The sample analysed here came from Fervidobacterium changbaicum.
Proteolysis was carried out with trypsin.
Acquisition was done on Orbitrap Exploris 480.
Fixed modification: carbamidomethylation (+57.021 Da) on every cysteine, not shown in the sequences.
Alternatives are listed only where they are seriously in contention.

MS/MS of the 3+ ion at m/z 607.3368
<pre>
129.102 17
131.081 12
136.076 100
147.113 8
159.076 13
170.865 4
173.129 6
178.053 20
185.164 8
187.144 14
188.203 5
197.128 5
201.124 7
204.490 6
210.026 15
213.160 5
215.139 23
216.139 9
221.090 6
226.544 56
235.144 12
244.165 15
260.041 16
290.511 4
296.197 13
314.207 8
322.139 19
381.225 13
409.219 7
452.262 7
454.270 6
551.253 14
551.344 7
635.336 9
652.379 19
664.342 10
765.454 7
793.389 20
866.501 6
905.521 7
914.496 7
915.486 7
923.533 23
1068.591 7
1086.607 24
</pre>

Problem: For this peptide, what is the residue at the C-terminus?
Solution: Lysine (K).

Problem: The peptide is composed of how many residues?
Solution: The peptide has 17 residues.

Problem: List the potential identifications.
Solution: TGYVTLVYGTLTVAHPK 0.99

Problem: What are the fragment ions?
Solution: 147.113 [y1], 244.165 [y2], 381.225 [y3], 452.262 [y4], 652.379 [y6], 765.454 [y7], 866.501 [y8], 923.533 [y9], 1086.607 [y10], 159.076 [b2], 322.139 [b3], 635.336 [b6], 129.102 [y1-18], 905.521 [y9-18], 1068.591 [y10-18], 131.081 [a2], 173.129 [int VT-28], 185.164 [int LV-28], 187.144 [int TL-28], 197.128 [int TL-18], 201.124 [int VT], 213.160 [int LV], 215.139 [int TL], 221.090 [int GY], 296.197 [int VTL-18], 314.207 [int VTL], 409.219 [int TVAH], 136.076 [Y immonium]

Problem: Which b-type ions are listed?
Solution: b2, b3 and b6.

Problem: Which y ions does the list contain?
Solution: y1, y2, y3, y4, y6, y7, y8, y9 and y10.